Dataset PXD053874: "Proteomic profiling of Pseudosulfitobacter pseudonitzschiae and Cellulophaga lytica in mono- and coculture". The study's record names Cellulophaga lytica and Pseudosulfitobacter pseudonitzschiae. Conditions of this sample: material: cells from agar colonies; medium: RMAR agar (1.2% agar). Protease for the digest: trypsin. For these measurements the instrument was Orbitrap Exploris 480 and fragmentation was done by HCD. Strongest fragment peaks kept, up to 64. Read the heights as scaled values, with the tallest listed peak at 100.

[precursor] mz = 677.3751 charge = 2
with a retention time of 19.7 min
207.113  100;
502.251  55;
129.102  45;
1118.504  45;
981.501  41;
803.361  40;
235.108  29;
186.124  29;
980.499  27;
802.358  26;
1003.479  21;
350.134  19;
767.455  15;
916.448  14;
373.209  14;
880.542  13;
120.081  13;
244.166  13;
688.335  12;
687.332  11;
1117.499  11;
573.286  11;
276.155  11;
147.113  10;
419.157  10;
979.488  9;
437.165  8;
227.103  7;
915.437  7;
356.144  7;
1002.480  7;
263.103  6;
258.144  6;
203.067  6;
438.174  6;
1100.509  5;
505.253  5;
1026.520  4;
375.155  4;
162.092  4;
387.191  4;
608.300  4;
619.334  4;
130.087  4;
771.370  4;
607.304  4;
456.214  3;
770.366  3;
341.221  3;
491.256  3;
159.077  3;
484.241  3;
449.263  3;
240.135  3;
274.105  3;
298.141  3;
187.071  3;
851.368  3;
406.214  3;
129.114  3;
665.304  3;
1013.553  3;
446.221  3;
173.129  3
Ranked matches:
1) TGDTVLGNVRPPK [90%]
PTMs: none
Calculated monoisotopic mass: 1352.7412 Da
Precursor mass error: -4.1 ppm
Matched intensity: 15%
Protein match: Transcription termination factor Rho (rho, F0RGE0)
Position in protein: 230-242
Order not fixed by the main ion series: T1-G2, G7-R10
Peaks accounted for: y1-H2O (129.102) | y7 (767.455) | y8 (880.542) | y2 (244.166) | y1 (147.113) | b4 (375.155) | y1-NH3 (130.087) | b5-H2O (456.214) | y3 (341.221) | b2 (159.077) | b3 (274.105) | imm(R) (129.114) | b10 (1013.553)